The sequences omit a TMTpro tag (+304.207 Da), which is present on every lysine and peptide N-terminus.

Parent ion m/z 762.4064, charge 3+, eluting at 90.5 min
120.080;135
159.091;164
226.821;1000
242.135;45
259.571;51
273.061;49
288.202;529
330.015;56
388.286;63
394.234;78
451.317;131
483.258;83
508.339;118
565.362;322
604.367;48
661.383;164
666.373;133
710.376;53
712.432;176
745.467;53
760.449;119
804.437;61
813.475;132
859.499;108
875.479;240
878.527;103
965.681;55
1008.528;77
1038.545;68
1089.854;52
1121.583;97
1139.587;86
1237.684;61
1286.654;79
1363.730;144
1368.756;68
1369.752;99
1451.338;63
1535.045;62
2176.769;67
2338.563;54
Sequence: LADGVDYTFWTFGGK [very strong, 99%]
Chemical formula: C96[13C]14H159N19[15N]4O29; Mass error: -2.2 ppm; Backbone bonds with an ion: 12 of 14; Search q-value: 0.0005; Protein: Copper-containing nitrite reductase (Bd2608, Q6MK08); Location: 67-81; Neutral mass: 2284.197 Da
What each peak is:
451.317 → y1
508.339 → y2
565.362 → y3
712.432 → y4
813.475 → y5
604.367 → b3
661.383 → b4
760.449 → b5
875.479 → b6
1038.545 → b7
1139.587 → b8
1286.654 → b9
1121.583 → b8-H2O
120.080 → immonium F
159.091 → immonium W

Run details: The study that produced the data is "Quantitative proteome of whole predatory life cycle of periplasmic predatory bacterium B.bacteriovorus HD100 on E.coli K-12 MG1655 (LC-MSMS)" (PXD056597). Material from Bdellovibrio bacteriovorus HD100 was analysed. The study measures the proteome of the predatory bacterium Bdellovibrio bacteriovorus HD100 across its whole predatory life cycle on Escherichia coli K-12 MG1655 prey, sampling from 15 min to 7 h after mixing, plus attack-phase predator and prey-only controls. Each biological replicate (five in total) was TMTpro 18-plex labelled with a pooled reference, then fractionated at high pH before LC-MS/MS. Sample conditions: strain: HD100 and K-12 MG1655; material: cell pellet; genotype: wild type; medium: Ca/HEPES buffer. Peptides were generated by digestion with trypsin. The instrument used was Orbitrap Fusion Lumos.